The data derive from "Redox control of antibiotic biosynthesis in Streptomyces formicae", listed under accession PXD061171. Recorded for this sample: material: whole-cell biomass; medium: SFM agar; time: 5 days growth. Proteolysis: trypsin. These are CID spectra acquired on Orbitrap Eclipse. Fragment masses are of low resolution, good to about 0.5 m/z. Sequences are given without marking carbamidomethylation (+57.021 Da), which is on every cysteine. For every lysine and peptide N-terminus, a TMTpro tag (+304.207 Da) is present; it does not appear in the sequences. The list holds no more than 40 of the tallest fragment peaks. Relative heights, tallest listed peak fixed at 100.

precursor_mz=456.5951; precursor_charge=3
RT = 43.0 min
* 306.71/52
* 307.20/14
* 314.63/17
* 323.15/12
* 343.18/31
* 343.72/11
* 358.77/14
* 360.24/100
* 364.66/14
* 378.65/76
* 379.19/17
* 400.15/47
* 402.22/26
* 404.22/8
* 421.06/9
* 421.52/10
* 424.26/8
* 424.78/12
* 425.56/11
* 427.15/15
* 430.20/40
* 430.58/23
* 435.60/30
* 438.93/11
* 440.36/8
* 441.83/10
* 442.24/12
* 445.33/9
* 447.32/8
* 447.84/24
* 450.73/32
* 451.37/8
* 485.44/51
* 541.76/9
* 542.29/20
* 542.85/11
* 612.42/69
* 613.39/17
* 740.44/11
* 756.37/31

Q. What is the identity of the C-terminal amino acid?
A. R, that is, arginine.

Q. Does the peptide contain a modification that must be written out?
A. No, none.

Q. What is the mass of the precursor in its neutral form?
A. Taking the proton mass 1.00728 off the m/z and then multiplying by 3 gives 1366.763 Da.

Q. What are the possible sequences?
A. HGEGAPLGAVR
Reliability: 99%

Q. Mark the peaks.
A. 378.65 = b(5)^2+, 612.42 = y(6), 306.71 = y(6)^2+, 450.73 = parent-H2O^3+, 756.37 = b(5), 343.18 = b(4)^2+, 435.60 = y(9)^2+, 402.22 = y(4), 314.63 = b(3)^2+, 613.39 = y(6) isotope, 427.15 = b(6)^2+, 442.24 = b(1), 740.44 = y(8)

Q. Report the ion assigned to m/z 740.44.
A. The peak at m/z 740.44 is assigned to y(8), which represents the last 8 residues (GAPLGAVR), charge 1+.

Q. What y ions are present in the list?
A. y4, y6, y8 and y9.